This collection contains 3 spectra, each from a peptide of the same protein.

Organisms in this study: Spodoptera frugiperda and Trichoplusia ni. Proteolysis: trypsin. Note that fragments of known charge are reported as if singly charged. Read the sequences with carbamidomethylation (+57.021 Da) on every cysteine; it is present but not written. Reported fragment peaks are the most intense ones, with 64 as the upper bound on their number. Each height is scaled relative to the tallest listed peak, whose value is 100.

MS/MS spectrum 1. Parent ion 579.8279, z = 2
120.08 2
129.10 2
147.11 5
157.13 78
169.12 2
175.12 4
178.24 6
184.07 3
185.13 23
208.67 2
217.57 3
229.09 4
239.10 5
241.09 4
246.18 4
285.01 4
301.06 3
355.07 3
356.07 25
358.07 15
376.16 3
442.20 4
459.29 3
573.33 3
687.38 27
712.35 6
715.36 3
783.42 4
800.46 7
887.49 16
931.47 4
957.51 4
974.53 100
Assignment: AISSINNNVVK
Estimated confidence: high, 99%
Other possibilities: none in contention
Peak labels: y(1)-H2O (129.10); y(1) (147.11); a(2) (157.13); b(2) (185.13); internal NN (229.09); y(2) (246.18); internal NNNV (442.20); y(4) (459.29); y(6) (687.38); y(7) (800.46); y(8) (887.49); y(9) (974.53)

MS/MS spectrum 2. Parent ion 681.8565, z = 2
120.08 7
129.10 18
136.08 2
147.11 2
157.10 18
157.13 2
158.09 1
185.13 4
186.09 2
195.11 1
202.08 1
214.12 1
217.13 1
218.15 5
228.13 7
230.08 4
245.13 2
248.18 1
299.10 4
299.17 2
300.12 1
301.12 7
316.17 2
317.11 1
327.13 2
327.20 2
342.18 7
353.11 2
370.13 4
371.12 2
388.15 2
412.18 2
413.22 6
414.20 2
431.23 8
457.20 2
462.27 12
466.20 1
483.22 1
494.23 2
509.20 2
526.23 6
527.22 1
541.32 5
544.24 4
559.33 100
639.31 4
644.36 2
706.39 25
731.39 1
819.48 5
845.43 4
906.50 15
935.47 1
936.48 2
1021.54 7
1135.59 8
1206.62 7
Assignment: [+43.0058]-LANDSLFPPFAK
Estimated confidence: fairly high, 90%
Other possibilities: none in contention
Peak labels: imm. F (120.08); a(1) (129.10); y(1) (147.11); b(1) (157.10); internal AN (186.09); internal PP (195.11); internal ND-CO (202.08); internal FP-CO (217.13); y(2) (218.15); b(2) (228.13); internal ND (230.08); internal FP (245.13); internal NDS-H2O (299.10); internal AND (301.12); internal PFA (316.17); internal NDS (317.11); b(3) (342.18); internal ANDS (388.15); internal PPFA (413.22); b(4) (457.20); y(4) (462.27); b(5)-H2O (526.23); b(5)-NH3 (527.22); b(5) (544.24); y(5) (559.33); b(6)-H2O (639.31); y(6) (706.39); y(7) (819.48); y(8) (906.50); y(9) (1021.54); y(10) (1135.59); y(11) (1206.62)

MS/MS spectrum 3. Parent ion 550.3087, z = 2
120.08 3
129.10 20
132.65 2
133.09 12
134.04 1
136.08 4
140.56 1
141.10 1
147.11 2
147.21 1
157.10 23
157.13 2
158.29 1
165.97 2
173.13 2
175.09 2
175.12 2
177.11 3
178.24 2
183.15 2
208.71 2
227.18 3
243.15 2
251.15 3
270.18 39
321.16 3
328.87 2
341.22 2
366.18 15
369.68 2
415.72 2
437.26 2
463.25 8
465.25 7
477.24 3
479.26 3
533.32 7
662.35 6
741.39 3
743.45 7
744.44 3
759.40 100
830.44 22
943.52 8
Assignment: [+43.0058]-ILAPAQTQSK
Estimated confidence: fairly high, 85%
Other possibilities: none in contention
Peak labels: a(1) (129.10); y(1) (147.11); b(1) (157.10); b(2) (270.18); b(3) (341.22); y(8)++ (415.72); y(4) (463.25); y(6) (662.35); y(7)-H2O (741.39); y(7) (759.40); y(8) (830.44); y(9) (943.52)

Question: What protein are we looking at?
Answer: Eukaryotic translation initiation factor 4 gamma 3 isoform X1 (LOC113495640, A0A7E5VPR5, Trichoplusia ni).